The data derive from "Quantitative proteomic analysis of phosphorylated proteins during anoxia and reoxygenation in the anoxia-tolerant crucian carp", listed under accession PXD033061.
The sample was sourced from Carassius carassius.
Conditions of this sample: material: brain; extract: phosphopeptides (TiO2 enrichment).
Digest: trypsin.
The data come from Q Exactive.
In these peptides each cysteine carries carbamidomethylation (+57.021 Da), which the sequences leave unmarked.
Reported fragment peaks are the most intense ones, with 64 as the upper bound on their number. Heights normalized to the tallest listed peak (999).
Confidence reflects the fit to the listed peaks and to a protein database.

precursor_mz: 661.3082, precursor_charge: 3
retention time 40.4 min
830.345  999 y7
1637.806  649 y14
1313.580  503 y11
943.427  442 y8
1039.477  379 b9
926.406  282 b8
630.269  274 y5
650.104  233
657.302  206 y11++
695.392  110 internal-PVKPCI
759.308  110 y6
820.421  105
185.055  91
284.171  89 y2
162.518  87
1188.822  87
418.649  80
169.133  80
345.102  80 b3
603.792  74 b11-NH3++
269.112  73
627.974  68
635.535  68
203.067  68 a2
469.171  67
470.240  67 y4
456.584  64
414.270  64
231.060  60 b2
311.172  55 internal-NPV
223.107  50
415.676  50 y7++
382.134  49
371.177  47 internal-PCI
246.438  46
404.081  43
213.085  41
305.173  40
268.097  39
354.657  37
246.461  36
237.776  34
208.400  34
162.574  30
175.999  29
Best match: DDNPVKPCIIAECGEHK, 99%
Chemical formula: C82H132N24O29S2 | Monoisotopic mass: 1980.9033 Da | Precursor error: -0.3 ppm | Backbone bonds with an ion: 10 of 16 | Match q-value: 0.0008 | Protein match: Peptidyl-prolyl cis-trans isomerase D (ppid, A0A6P6QVS3) | Position in protein: 169-185 | Measured neutral mass: 1980.903 Da | Residues whose order the peaks leave open: P4-K6, P7-C8, G14-E15, H16-K17